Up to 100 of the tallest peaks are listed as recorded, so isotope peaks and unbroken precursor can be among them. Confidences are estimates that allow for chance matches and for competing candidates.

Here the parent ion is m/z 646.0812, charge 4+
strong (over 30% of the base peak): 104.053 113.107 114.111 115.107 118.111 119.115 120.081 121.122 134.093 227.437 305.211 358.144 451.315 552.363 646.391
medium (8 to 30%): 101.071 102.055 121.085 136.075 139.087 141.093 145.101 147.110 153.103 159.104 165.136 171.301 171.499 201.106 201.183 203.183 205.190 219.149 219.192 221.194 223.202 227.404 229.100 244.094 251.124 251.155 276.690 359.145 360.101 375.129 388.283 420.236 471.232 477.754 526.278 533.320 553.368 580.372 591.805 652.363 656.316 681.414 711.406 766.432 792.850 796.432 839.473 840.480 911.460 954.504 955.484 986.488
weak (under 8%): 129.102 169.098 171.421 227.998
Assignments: 101.07 (imm. Q), 102.06 (imm. E), 104.05 (imm. M), 113.11 (reporter), 114.11 (reporter), 115.11 (reporter), 118.11 (reporter), 119.12 (reporter), 121.12 (reporter), 276.69 (y2++), 305.21 (intact tag), 358.14 (PME internal), 359.15 (PME internal isotope), 360.10 (DDE internal), 375.13 (MQD internal), 420.24 (b4++), 451.32 (y1), 477.75 (b5++), 526.28 (b6++), 552.36 (y2), 553.37 (y2 isotope), 580.37 (b2), 591.81 (b7++), 656.32 (b8++), 681.41 (y3), 711.41 (b3), 796.43 (y4), 839.47 (b4), 840.48 (b4 isotope), 911.46 (y5), 954.50 (b5)
Top hit: K(itraq8)FMQDPMEIFVDDETK(itraq8)
Probability correct: 75%
Lower-ranked matches: (itraq8)-KFMQDPMEIFVDDETK(itraq8) (confidence 20%)
The doubt is over which residue is modified.
Protein: Spliceosome RNA helicase DDX39B (DDX39B, A0A452DQY2) | Taxon: Capra hircus

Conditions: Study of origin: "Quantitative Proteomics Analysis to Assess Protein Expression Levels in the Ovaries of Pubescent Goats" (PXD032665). Origin (species): Capra hircus. The sample: strain: Anhui white goat; material: ovary; itraq mix: prepubertal and pubertal ovaries. enzyme=trypsin. Data acquired on Q Exactive HF.